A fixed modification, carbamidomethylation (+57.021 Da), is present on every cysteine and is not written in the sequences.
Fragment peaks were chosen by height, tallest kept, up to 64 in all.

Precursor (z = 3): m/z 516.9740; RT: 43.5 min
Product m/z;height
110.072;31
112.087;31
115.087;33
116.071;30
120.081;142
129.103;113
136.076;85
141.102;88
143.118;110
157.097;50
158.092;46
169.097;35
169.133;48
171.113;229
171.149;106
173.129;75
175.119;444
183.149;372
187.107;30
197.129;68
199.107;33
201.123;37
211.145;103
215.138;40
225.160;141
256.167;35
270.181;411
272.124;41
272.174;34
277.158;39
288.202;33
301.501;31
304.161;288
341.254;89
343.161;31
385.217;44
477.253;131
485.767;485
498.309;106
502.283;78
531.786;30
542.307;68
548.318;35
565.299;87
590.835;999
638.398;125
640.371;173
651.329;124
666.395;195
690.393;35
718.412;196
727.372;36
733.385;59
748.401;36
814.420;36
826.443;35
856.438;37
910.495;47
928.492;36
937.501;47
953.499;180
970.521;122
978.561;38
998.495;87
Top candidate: LGVVPIPTNRPMVR (99%)
Modifications: none; Monoisotopic mass: 1547.8970 Da; Intensity explained: 63%; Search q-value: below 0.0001; Protein: Protein translocase subunit SecA (secA, A0ABY6I8V9); Species: Streptomyces peucetius; Residues whose order the peaks leave open: P7-R10, P11-V13
Fragment annotation:
  175.119 y1
  502.283 y4
  970.521 y8
  485.767 y8^2
  542.307 y9^2
  590.835 y10^2
  640.371 y11^2
  718.412 y13^2
  171.113 b2
  270.181 b3
  158.092 y1-17
  856.438 y7-17
  953.499 y8-17
  477.253 y8-17^2
  143.118 a2
  129.103 internal GV-28
  157.097 internal GV
  169.133 internal VP-28
  183.149 internal PI-28
  197.129 internal VP
  199.107 internal PT
  211.145 internal PI
  256.167 internal GVV
  112.087 imm. R-17

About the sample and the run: Taxonomy: Streptomyces peucetius subsp. caesius. Protease: trypsin. Fragment spectra were generated by HCD and measured on Q Exactive HF.